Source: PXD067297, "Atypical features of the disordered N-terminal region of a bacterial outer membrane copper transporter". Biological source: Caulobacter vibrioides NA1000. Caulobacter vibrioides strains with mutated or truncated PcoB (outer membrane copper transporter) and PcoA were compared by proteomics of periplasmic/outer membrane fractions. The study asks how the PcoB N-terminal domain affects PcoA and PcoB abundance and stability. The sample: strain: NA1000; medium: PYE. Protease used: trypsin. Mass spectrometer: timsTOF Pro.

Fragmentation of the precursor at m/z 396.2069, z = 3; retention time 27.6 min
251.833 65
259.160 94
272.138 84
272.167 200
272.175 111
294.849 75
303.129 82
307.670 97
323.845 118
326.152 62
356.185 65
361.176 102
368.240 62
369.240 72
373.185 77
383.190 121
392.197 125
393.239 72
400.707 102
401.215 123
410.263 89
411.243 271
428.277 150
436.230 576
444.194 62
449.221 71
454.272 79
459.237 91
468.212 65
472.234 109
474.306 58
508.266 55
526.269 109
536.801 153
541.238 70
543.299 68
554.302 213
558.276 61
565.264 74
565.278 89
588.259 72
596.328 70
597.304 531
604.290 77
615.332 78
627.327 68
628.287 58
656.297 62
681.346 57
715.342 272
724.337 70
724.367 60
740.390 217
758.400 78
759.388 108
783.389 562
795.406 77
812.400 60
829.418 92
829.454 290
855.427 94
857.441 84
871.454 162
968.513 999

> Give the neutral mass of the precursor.
Using (m/z − 1.00728) × 3, the mass is 1185.599 Da.

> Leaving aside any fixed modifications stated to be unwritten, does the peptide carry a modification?
No.

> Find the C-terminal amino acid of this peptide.
Arginine (R)

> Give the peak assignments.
[(272.18, "y2"), (428.28, "y3"), (543.30, "y4"), (307.67, "y5^2"), (400.71, "y6^2"), (871.45, "y7"), (436.23, "y7^2"), (968.51, "y8"), (410.26, "y3-H2O"), (411.24, "y3-NH3"), (526.27, "y4-NH3"), (596.33, "y5-H2O"), (597.30, "y5-NH3"), (783.39, "y6-NH3"), (392.20, "y6-NH3^2"), (449.22, "b8-H2O^2"), (541.24, "int. PAWAD")]

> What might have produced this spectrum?
AFPAWADRPR
Confidence: 99%
Not ruled out: -

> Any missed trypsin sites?
Zero missed sites.